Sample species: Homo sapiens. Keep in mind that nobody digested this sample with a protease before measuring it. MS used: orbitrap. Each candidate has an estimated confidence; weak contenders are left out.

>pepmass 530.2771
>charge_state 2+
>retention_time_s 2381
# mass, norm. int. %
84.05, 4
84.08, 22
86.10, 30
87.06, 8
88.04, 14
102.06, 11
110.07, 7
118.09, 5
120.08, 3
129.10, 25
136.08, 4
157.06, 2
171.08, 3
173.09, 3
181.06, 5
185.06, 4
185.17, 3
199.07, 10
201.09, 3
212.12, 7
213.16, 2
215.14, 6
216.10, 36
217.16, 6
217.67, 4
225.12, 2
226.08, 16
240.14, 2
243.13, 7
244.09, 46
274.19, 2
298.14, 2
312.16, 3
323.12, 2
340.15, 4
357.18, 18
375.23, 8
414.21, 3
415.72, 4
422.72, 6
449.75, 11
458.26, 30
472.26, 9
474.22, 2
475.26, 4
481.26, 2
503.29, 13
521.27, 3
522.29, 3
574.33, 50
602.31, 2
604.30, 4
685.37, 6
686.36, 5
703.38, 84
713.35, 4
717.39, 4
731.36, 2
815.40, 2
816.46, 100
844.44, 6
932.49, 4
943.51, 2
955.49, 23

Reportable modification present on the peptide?
No reportable modification.

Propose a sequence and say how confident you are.
1) NELEAQTRV	99%

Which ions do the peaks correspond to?
118.09  y1 +V
274.19  y2 +R
375.23  y3 +T
503.29  y4 +Q
574.33  y5 +A
703.38  y6 +E
816.46  y7 +L
244.09  b2 +NE
357.18  b3 +L
226.08  b2-H2O
340.15  b3-NH3
87.06  a1
216.10  a2
521.27  p-H2O^2+
173.09  internal EA-CO
201.09  internal EA
215.14  internal EL-CO
225.12  internal EL-H2O
243.13  internal EL
84.05  imm. E-H2O
86.10  imm. L/I
102.06  imm. E
Likely co-fragmented peptide: KEDTKELVV (2+, m/z 530.80): y2 217.16, b4 474.22, b5 602.31, b6 731.36, b7 844.44, y8 932.49, b8 943.51